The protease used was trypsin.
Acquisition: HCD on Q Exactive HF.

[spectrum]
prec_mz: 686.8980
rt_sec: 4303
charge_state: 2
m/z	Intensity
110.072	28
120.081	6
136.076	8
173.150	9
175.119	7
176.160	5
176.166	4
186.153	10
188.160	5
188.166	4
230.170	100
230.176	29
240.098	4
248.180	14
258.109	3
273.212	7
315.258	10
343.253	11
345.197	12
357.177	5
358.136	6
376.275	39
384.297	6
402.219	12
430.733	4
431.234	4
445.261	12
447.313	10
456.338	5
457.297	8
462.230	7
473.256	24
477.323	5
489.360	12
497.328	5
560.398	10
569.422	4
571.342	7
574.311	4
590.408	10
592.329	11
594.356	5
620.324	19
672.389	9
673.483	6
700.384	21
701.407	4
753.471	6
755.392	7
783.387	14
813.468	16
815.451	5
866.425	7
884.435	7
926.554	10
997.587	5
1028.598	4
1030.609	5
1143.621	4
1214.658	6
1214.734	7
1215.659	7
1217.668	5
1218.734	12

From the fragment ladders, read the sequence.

Taking the precursor at m/z 686.8980 with its charge of 2+, we get a neutral mass of 1371.781 Da.

y series (read from the C-terminus; start 19.018, water plus a proton):
y1 376.275: +357.257 = K(+229.16)
y2 489.360: +113.085 = L/I
y3 590.408: +101.048 = T
y4 753.471: +163.063 = Y
y 1028.598: +275.127 = perhaps F + Q (order unknown)
The last y ion falls 344.19 short of MH+, which corresponds to D with the terminal +229.16

The b series is read from the N-terminus and starts from a proton (1.007):
b1 345.197: +344.190 = D with the terminal +229.16
b2 402.219: +57.022 = G
b3 473.256: +71.037 = A
b4 620.324: +147.068 = F
b5 783.387: +163.063 = Y
b6 884.435: +101.048 = T
Last b -> MH+ - H2O (whole peptide): 470.34 = perhaps K(+229.16) + L/I (order unknown)

Match = (+229.16)-DGAFYTLK(+229.16), mass (calc.) = 1371.780 Da. The ladders do not distinguish L from I.

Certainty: 99%
What each peak is:
ion	m/z
F immonium	120.08
Y immonium	136.08
tag ion	230.17
b(1)	345.20
y(1)	376.28
b(2)	402.22
a(3)	445.26
b(3)	473.26
y(2)	489.36
y(3)	590.41
a(4)	592.33
b(4)	620.32
y(4)	753.47
a(5)	755.39
b(5)	783.39
b(6)-H2O	866.43
b(6)	884.44
y(7)	1028.60
Probable second peptide in the scan: (+229.16)-LNNELLAK(+229.16), charge 2, m/z 686.93; its peaks: y(2) 447.31, b(2) 457.30, y(3) 560.40, b(3) 571.34, y(4) 673.48, b(4) 700.38, b(5) 813.47, b(6) 926.55, b(7) 997.59, y(7) 1030.61